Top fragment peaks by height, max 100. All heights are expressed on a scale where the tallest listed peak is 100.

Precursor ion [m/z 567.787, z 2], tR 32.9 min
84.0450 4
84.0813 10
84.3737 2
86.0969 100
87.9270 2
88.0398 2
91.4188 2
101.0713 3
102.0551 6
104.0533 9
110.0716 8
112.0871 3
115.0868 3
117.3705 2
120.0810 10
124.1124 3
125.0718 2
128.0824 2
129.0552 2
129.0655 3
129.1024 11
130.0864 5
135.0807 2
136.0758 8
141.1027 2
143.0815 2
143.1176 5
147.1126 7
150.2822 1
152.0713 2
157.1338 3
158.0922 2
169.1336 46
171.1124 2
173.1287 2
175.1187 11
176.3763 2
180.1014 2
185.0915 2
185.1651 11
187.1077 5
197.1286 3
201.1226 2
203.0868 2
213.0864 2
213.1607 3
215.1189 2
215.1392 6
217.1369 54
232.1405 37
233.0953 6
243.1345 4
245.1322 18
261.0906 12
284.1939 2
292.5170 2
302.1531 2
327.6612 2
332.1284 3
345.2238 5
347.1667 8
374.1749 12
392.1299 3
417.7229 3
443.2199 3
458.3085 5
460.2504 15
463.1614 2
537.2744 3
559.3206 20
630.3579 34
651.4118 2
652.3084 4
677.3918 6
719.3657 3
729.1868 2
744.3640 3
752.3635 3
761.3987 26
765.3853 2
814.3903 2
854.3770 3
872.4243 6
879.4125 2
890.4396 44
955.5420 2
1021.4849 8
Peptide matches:
  LMEMAVIDGR	very high
Molecular formula: C47H83N13O15S2
Calculated monoisotopic mass: 1133.5573 Da
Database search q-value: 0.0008
Source protein: Pyruvate, phosphate dikinase (ppdK, E6MEY3)
Protein's organism: Pseudoramibacter alactolyticus
Neutral mass: 1133.559 Da
Order taken from the database: none
Peaks accounted for: 84.0450 imm(E-18); 86.0969 imm(L/I); 88.0398 imm(D); 102.0551 imm(E); 104.0533 imm(M); 112.0871 imm(R-17); 143.1176 AV-28 internal; 158.0922 y1-17; 171.1124 AV internal; 175.1187 y1; 185.1651 VI-28 internal; 203.0868 MA internal; 213.1607 VI internal; 217.1369 a2; 232.1405 y2; 233.0953 ME-28 internal; 245.1322 b2; 261.0906 ME internal; 302.1531 MAV internal; 332.1284 EMA internal; 347.1667 y3; 374.1749 b3; 392.1299 MEM internal; 460.2504 y4; 559.3206 y5; 630.3579 y6; 761.3987 y7; 872.4243 y8-18; 890.4396 y8; 1021.4849 y9

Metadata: Organisms in this study: Anaerostipes caccae and Pseudoramibacter alactolyticus. Sample conditions: material: cells; time: mid-exponential phase. The proteins underwent trypsin digestion. Data were collected with HCD fragmentation on Q Exactive.